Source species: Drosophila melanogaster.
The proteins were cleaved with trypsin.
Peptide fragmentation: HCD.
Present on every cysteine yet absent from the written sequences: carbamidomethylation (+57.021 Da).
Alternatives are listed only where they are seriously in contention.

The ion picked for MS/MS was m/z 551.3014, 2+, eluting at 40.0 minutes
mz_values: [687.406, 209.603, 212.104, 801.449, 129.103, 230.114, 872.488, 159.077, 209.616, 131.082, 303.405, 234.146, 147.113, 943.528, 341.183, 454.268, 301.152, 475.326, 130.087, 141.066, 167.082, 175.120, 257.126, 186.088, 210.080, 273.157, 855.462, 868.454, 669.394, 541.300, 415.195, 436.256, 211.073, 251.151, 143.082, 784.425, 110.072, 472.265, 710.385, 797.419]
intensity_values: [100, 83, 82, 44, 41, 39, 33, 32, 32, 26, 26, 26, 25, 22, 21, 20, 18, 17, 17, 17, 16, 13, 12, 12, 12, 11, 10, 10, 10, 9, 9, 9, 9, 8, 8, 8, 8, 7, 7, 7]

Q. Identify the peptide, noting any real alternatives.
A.
#1 ASAANPDKISK (almost certain)

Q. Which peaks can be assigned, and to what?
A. 129.103 -> y1-H2O+, 130.087 -> y1-NH3+, 131.082 -> a2+, 141.066 -> b2-H2O+, 143.082 -> internal-AA, 147.113 -> y1+, 159.077 -> b2+, 186.088 -> internal-AN, 212.104 -> b3-H2O+, 230.114 -> b3+, 234.146 -> y2+, 257.126 -> internal-AAN, 273.157 -> a4+, 301.152 -> b4+, 341.183 -> internal-PDK, 415.195 -> b5+, 454.268 -> internal-PDKI, 472.265 -> y9++, 475.326 -> y4+, 541.300 -> internal-PDKIS, 669.394 -> y6-H2O+, 687.406 -> y6+, 784.425 -> y7-NH3+, 801.449 -> y7+, 855.462 -> y8-NH3+, 868.454 -> b9+, 872.488 -> y8+, 943.528 -> y9+

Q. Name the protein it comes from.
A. Succinate dehydrogenase [ubiquinone] flavoprotein subunit, mitochondrial (SdhA, Q94523), residues 40 to 50.

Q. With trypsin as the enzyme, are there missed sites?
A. 1, C-terminal to K8.